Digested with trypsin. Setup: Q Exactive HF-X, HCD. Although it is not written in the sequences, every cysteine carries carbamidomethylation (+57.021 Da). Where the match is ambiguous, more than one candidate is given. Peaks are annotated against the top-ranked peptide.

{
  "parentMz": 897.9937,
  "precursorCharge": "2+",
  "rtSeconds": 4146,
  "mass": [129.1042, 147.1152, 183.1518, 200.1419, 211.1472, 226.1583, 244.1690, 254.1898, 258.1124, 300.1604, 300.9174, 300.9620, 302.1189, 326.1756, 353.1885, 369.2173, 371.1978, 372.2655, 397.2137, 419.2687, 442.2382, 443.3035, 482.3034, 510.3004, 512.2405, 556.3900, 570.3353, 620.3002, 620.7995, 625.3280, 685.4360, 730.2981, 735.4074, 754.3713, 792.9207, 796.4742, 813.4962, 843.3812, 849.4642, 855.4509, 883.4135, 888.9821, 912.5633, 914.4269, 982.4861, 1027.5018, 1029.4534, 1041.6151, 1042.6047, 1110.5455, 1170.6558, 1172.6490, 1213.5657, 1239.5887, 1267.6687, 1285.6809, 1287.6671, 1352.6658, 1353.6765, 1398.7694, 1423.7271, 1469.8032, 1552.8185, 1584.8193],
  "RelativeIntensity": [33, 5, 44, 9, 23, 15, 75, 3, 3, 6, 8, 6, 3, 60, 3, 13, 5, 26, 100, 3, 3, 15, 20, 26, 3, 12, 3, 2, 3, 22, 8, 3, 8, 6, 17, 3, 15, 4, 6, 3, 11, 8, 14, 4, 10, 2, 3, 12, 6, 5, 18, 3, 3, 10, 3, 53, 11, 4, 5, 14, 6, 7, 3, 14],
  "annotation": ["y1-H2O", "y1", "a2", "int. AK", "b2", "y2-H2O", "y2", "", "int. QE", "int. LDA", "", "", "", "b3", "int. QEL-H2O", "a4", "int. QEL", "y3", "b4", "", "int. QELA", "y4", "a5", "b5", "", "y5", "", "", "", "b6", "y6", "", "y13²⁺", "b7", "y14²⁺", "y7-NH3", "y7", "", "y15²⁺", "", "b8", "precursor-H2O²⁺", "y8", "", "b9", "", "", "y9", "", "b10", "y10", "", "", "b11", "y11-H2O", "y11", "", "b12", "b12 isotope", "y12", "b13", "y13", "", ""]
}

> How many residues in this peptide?
It contains 16 residues.

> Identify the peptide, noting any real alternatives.
#1 PLDAIDEEVQELAKPK (very high, 99%)

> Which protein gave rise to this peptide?
Probable DNA-directed RNA polymerase subunit delta (rpoE, A0A1D2LST6, Brochothrix thermosphacta), residues 83 to 98.

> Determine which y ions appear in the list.
y1, y2, y3, y4, y5, y6, y7, y8, y9, y10, y11, y12, y13, y14 and y15.

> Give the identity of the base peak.
For m/z 397.2137, the assignment is b4: the first 4 residues (PLDA), charge 1+.